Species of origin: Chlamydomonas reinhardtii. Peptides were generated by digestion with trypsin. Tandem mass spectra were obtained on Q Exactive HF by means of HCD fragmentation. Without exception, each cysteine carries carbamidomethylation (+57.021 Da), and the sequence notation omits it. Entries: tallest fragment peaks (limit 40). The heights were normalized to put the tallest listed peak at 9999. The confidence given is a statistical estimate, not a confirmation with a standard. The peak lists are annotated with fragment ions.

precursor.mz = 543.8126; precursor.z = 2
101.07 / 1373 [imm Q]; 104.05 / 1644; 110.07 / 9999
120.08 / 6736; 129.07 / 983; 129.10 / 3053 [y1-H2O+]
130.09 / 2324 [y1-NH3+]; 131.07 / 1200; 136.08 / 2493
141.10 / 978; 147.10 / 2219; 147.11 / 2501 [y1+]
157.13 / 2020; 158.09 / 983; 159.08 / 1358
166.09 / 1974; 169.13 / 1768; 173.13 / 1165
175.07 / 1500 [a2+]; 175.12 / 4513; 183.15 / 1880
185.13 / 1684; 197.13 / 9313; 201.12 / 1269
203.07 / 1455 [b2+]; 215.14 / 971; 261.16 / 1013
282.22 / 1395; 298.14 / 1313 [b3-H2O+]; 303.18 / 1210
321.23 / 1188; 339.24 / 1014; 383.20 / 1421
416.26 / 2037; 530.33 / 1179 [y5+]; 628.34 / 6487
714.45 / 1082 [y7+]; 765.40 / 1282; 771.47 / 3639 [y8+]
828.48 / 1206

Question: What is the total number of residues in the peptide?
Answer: The peptide is 11 residues long.

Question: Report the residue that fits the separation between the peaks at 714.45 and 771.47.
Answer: The peaks are 57.02 apart, matching glycine (G) with residue mass 57.02.

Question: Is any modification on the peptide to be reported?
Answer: Nope.

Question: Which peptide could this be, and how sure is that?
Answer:
1. DSLGALAQAIK, firm